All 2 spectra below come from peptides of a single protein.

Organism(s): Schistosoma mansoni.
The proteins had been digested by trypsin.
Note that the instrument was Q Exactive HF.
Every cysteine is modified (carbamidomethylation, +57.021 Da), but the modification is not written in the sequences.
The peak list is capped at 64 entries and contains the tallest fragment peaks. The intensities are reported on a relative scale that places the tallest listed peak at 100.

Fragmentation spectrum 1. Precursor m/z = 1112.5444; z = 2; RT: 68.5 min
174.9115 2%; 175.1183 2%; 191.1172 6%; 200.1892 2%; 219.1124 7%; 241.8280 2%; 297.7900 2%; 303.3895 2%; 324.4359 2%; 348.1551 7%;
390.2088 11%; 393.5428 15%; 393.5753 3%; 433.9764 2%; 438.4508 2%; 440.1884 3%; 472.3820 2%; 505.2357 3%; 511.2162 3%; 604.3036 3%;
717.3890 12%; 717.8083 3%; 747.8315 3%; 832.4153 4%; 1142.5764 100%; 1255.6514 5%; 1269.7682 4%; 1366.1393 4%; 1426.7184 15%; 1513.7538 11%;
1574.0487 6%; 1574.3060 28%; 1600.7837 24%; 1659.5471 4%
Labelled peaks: 175.1183 [y_1] | 390.2088 [y_3] | 505.2357 [y_4] | 604.3036 [y_5] | 717.3890 [y_6] | 832.4153 [y_7] | 1142.5764 [y_10] | 1255.6514 [y_11] | 1426.7184 [y_13] | 1513.7538 [y_14] | 1600.7837 [y_15] | 219.1124 [b_2] | 348.1551 [b_3] | 511.2162 [b_4] | 191.1172 [a_2]
Plausible peptides:
1. AFEYLSSGNIPNVDIVDQSR (confidence 0.99)

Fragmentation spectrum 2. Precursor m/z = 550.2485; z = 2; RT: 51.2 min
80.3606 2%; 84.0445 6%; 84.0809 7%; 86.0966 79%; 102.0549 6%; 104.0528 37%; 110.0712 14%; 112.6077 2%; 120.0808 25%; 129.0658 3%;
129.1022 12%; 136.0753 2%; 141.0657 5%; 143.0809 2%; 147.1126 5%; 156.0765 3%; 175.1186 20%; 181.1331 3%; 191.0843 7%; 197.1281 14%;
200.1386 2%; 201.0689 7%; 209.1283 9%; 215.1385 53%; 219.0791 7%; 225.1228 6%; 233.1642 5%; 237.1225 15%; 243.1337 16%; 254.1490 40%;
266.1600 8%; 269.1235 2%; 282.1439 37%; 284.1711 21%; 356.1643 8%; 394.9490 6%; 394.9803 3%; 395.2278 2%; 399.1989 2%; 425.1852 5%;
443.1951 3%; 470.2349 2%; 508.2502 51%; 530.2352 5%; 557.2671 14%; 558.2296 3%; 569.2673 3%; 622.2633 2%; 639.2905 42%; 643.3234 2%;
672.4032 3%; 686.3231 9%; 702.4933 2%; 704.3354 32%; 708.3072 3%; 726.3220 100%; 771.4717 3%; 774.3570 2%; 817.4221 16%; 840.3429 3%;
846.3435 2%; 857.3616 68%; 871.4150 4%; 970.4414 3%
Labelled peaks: 175.1186 [y_1] | 508.2502 [y_4] | 639.2905 [y_5] | 726.3220 [y_6] | 857.3616 [y_7] | 970.4414 [y_8] | 243.1337 [b_2] | 622.2633 [y_5-NH3] | 708.3072 [y_6-H2O] | 840.3429 [y_7-NH3] | 225.1228 [b_2-H2O] | 356.1643 [b_3-H2O] | 443.1951 [b_4-H2O] | 102.0549 [a_1] | 215.1385 [a_2] | 191.0843 [int(MS-CO)] | 201.0689 [int(MS-H2O)] | 219.0791 [int(MS)] | 84.0445 [imm(E-H2O)] | 86.0966 [imm(L/I)] | 104.0528 [imm(M)] | 120.0808 [imm(F)]
Plausible peptides:
1. ELMSMGFER (confidence 0.99)

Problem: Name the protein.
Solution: UV excision repair protein RAD23 (Rad23, A9CBJ4).

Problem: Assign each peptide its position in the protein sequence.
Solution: ELMSMGFER (159-167), AFEYLSSGNIPNVDIVDQSR (184-203).

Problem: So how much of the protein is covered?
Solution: Coverage = 29/354 residues = 8%.